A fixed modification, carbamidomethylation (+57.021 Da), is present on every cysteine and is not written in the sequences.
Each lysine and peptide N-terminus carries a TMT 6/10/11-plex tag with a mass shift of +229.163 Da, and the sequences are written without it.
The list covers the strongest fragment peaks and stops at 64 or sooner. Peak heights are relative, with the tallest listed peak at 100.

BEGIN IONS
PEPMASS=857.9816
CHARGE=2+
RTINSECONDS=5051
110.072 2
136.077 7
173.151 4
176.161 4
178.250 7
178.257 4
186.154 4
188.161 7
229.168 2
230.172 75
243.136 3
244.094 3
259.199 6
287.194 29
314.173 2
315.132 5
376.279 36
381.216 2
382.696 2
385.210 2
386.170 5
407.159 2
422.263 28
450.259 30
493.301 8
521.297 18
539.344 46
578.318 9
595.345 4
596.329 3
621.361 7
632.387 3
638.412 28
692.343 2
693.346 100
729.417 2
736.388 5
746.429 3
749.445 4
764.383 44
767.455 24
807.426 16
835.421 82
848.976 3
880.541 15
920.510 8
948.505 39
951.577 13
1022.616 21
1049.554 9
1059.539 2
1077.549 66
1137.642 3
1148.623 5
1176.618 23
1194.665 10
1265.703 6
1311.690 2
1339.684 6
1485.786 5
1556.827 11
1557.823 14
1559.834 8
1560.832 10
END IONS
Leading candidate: GYAGDAAIEVYK
Chance of being right: 99%
Elemental formula: C73[13C]8H125N15[15N]2O23
Explained intensity: 88%
Cleavages seen: 11 of 11
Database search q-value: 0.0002
Source protein: FAD:protein FMN transferase (Dhaf_1499, B8FP26)
Residues: 209-220
Protein's organism: Desulfitobacterium hafniense
Order not shown by the fragments: none
Annotated peaks:
- b5+, 693.346
- b7+, 835.421
- whole tag, 230.172
- b9+, 1077.549
- y2+, 539.344
- b6+, 764.383
- b8+, 948.505
- y1+, 376.279
- b2+, 450.259
- b1+, 287.194
- y3+, 638.412
- a2+, 422.263
- y4+, 767.455
- b10+, 1176.618
- y7+, 1022.616
- b3+, 521.297
- a7+, 807.426
- y5+, 880.541
- y6+, 951.577
- y9+, 1194.665
- b4+, 578.318
- a9+, 1049.554
- a3+, 493.301
- a8+, 920.510
- Y immonium, 136.077
- a1+, 259.199
- y10+, 1265.703
- b11+, 1339.684
- int(AGDA), 315.132
- a6+, 736.388
- a10+, 1148.623
- y4-H2O+, 749.445
- y8+, 1137.642
- int(AGD), 244.094
- precursor-H2O++, 848.976
- int(IE), 243.136
- a11+, 1311.690
- int(AIE), 314.173
- b9-H2O+, 1059.539
- int(AAIE), 385.210
- int(YAGD), 407.159

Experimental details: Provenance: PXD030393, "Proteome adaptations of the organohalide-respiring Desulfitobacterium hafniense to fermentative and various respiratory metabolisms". The sample analysed here came from Desulfitobacterium hafniense DCB-2. Recorded for this sample: strain: DCB-2; material: cells; extract: OFF-Gel peptide fraction; fraction: 02. Enzyme: trypsin. Spectra were recorded on Orbitrap Fusion Lumos using HCD fragmentation.